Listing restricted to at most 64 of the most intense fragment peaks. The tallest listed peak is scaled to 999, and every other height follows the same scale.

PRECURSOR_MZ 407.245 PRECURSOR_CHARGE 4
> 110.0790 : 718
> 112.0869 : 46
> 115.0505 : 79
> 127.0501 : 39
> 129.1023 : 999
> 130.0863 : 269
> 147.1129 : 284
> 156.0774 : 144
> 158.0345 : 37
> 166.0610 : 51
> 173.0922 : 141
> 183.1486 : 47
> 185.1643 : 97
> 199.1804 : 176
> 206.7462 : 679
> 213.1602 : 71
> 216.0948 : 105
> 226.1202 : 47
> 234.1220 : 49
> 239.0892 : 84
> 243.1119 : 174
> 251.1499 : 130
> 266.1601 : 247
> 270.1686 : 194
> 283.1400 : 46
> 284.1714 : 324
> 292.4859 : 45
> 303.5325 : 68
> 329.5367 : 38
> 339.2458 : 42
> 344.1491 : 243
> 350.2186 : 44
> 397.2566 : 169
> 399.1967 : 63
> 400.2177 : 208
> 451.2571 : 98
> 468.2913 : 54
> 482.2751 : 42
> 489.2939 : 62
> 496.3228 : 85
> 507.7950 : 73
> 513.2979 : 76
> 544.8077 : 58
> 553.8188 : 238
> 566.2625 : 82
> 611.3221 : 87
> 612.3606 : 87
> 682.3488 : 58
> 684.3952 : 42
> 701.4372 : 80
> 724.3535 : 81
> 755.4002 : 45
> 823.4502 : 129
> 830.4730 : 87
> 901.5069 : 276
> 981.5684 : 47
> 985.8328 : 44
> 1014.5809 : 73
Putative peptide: VGDKVLIAETRPLSK
Match probability: 90%
Not ruled out: none close
Calculated mass: 1624.9512 Da | Matched intensity: 33% | Cleavages seen: 6 of 14 | Protein's organism: Pyrococcus furiosus | Measured neutral mass: 1624.951 Da | Stretches of unproven order: V1-K4, V5-L6, T10-S14
Labelled peaks: 112.0869 -> imm R-NH3, 129.1023 -> a(2), 130.0863 -> y(1)-NH3, 147.1129 -> y(1), 400.2177 -> b(4), 451.2571 -> y(8)^2, 468.2913 -> internal TRPL, 507.7950 -> y(9)^2, 612.3606 -> b(6), 684.3952 -> y(6)-NH3, 701.4372 -> y(6), 830.4730 -> y(7), 901.5069 -> y(8), 1014.5809 -> y(9)

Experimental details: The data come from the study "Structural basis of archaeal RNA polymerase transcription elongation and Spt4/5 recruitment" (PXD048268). Organism of origin: Pyrococcus furiosus. Sample conditions: strain: HisOnly; material: His-tag affinity eluate from cell lysate; genotype: plasmid expressing 6xHis-tag only; treatment: pulldown bait: His-tag only (control); time: 12 hours growth; medium: half-strength SME with yeast extract, peptone, pyruvate; setting: 95 °C, anaerobic. Peptides were produced with trypsin as the protease. Source instrument: Q Exactive HF.